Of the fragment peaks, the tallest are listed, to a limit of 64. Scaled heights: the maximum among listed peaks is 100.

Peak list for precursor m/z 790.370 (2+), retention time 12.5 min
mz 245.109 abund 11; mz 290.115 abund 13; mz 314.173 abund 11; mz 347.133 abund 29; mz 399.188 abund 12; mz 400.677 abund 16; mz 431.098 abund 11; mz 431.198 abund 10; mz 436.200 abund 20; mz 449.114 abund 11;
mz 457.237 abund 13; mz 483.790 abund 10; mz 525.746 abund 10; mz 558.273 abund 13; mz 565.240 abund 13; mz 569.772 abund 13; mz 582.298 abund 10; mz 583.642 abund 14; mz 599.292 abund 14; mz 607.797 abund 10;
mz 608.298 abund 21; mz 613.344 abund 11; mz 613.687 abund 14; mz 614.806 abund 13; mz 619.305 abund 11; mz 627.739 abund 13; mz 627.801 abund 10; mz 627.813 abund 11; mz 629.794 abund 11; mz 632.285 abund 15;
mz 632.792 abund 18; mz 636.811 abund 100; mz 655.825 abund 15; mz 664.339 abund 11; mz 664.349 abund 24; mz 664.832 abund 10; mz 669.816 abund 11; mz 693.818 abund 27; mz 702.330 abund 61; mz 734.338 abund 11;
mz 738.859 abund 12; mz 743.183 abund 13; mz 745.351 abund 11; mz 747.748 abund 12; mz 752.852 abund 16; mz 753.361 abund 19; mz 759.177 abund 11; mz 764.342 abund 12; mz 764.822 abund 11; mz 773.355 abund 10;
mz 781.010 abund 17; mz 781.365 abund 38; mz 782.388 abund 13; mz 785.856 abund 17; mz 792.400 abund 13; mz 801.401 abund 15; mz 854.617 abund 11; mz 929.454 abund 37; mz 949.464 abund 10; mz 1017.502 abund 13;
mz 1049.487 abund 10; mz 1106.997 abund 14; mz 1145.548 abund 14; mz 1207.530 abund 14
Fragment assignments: y_3-H2O at 290.115 | y_4-H2O at 347.133 | b_12-H2O++ at 599.292 | b_12++ at 608.298 | b_13-H2O++ at 627.801 | b_13++ at 636.811 | b_14-NH3++ at 693.818 | b_14++ at 702.330 | b_15++ at 752.852 | precursor-H2O++ at 781.365 | b_7 at 801.401 | b_9 at 929.454 | y_11 at 1049.487 | y_13 at 1207.530
Candidate: LQMGTNRGASQAGMTG, probability 0.99
Mods: none
Molecular formula: C61H106N22O23S2
Share of listed intensity explained: 39%
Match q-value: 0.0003

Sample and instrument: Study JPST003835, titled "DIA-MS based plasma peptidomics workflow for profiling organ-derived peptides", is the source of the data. The sample was obtained from Mus musculus. Sample conditions: material: kidney; extract: endogenous peptide extract. Which protease was used? None; the peptides were measured undigested. MS used: timsTOF HT.